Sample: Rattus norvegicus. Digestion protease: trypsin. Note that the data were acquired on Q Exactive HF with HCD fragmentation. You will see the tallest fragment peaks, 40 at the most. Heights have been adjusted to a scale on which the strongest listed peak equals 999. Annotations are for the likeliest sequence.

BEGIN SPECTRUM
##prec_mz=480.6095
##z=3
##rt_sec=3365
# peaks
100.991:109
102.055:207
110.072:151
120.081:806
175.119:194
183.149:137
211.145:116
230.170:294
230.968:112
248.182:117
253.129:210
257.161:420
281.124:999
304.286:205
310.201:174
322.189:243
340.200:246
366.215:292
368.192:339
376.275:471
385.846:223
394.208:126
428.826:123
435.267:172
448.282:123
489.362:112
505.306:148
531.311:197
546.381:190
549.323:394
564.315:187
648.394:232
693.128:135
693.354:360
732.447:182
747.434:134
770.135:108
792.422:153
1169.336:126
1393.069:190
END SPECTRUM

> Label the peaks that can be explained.
175.119 → y1 +R
322.189 → y2 +F
435.267 → y3 +L
564.315 → y4 +E
693.354 → y5 +E
792.422 → y6 +V
448.282 → b2 +[TMT6plex]-FA
549.323 → b3 +T
648.394 → b4 +V
531.311 → b3-H2O
102.055 → immonium E
120.081 → immonium F
230.170 → whole tag

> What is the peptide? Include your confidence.
[TMT6plex]-FATVVEELFR
Estimated confidence: 0.99

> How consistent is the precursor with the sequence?
The expected m/z is 480.6080, making the error +3.0 ppm.